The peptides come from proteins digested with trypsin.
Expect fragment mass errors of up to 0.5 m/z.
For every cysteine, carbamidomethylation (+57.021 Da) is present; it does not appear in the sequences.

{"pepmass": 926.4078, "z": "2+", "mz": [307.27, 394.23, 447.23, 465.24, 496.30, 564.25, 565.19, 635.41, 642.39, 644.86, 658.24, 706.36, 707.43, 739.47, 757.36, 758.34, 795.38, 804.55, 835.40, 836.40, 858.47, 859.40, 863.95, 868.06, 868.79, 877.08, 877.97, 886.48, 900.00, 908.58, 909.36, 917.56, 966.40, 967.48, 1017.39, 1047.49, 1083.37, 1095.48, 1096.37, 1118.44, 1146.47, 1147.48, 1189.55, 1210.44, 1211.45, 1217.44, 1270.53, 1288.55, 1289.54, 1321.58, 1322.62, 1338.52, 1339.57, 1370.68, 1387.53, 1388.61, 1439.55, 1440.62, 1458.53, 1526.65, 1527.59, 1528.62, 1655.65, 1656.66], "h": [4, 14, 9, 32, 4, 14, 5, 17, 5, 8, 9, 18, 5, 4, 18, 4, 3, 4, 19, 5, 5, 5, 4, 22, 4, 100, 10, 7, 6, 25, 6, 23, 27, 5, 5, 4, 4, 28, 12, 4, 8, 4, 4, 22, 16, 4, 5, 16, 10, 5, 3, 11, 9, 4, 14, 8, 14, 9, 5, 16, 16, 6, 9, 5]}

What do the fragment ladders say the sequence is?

The precursor's neutral mass is 1850.801 Da, given m/z 926.4078 and charge 2+.

The y series goes from the C-terminus, and its starting value is water plus a proton (19.018):
y2 307.27: +288.25 = tentatively C(+57.02) + K/Q, order unknown
y3 394.23: +86.96 = S
y4 465.24: +71.01 = A
y5 564.25: +99.01 = V
y6 635.41: +71.16 = A
y7 706.36: +70.95 = A
y8 835.40: +129.04 = E
y9 966.40: +131.00 = M
y10 1095.48: +129.08 = E
y11 1210.44: +114.96 = D
y12 1338.52: +128.08 = K/Q
y13 1439.55: +101.03 = T
y14 1526.65: +87.10 = S
y15 1655.65: +129.00 = E
From: last y ion; to: whole peptide (MH+); difference: 196.16 = tentatively P + V, order unknown

b series, N-terminal residue first, counted from a proton (1.007):
b ion 642.39: +641.38 = a stretch of undetermined residues
b ion 757.36: +114.97 = D
b ion 886.48: +129.12 = E
b ion 1017.39: +130.91 = M
b ion 1146.47: +129.08 = E
b ion 1217.44: +70.97 = A
b ion 1288.55: +71.11 = A
b ion 1387.53: +98.98 = V
b ion 1458.53: +71.00 = A
Delta (MH+ - H2O - last b): 375.27 = a stretch of undetermined residues

Putting the steps together: {196.16}EST(K/Q)DEMEAAVAS{288.25}. This is not a full sequence.

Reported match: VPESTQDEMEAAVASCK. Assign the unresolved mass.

VP weighs 196.121, for the gap of 196.16.
C[+57.0215]K weighs 288.126, for the gap of 288.25.
Whole peptide: calculated 1850.803 Da, measured 1850.801.

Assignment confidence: confident, 99%
Marked peaks: y2 = 307.27 | y3 = 394.23 | y4 = 465.24 | y5 = 564.25 | y6 = 635.41 | y7 = 706.36 | y8 = 835.40 | y9 = 966.40 | y10 = 1095.48 | y11 = 1210.44 | y12 = 1338.52 | y13 = 1439.55 | y14 = 1526.65 | y15 = 1655.65 | y16++ = 877.08 | b6 = 642.39 | b7 = 757.36 | b8 = 886.48 | b9 = 1017.39 | b10 = 1146.47 | b11 = 1217.44 | b12 = 1288.55 | b13 = 1387.53 | b14 = 1458.53 | y4-H2O = 447.23 | y12-NH3 = 1321.58 | y16-H2O++ = 868.06 | b5-H2O = 496.30 | b7-H2O = 739.47 | b12-H2O = 1270.53 | b13-NH3 = 1370.68 | a8 = 858.47 | a10 = 1118.44 | a11 = 1189.55 | prec-H2O++ = 917.56 | y5 isotope = 565.19 | y7 isotope = 707.43 | b7 isotope = 758.34 | y8 isotope = 836.40 | y9 isotope = 967.48 | y10 isotope = 1096.37 | b10 isotope = 1147.48 | y11 isotope = 1211.45 | b12 isotope = 1289.54 | y12-NH3 isotope = 1322.62 | y12 isotope = 1339.57 | b13 isotope = 1388.61 | y14 isotope = 1527.59 | y15 isotope = 1656.66